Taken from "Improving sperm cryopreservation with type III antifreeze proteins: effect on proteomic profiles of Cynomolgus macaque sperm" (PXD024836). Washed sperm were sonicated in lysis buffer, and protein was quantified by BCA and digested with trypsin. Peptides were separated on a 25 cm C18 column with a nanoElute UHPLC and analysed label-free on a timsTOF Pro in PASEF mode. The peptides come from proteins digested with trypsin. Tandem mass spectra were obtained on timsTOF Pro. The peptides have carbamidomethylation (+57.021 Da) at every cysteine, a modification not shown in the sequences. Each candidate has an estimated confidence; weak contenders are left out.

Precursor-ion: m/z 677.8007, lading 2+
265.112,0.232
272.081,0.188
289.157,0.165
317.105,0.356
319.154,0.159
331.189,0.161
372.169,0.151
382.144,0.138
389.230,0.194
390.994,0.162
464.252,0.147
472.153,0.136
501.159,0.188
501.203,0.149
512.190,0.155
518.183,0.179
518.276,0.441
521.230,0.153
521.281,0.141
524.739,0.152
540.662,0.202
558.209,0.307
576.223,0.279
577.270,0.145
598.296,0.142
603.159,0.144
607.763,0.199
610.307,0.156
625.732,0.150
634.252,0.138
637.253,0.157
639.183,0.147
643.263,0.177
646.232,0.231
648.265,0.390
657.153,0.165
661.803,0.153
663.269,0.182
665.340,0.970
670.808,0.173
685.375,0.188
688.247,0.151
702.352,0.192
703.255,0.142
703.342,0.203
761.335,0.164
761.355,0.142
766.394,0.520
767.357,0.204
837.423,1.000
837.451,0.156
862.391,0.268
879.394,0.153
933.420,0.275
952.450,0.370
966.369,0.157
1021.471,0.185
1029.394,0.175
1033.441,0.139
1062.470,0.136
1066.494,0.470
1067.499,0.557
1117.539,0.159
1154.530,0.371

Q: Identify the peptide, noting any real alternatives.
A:
* NSSNDATFEIEK | 99%

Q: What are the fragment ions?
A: y7 at 837.423; y5 at 665.340; y9 M+1 at 1067.499; y6 at 766.394; y9 at 1066.494; y4 at 518.276; y8 at 952.450; internal-SND at 317.105; y3 at 389.230; b3-NH3 at 272.081; b5-NH3 at 501.159; b5 at 518.183; b9 at 966.369; y9-H2O^2 at 524.739; y10^2 at 577.270

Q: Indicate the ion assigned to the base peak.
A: At m/z 837.423 the ion is y7, which denotes the last 7 residues (ATFEIEK), charge 1+.

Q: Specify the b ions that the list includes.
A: b5 and b9.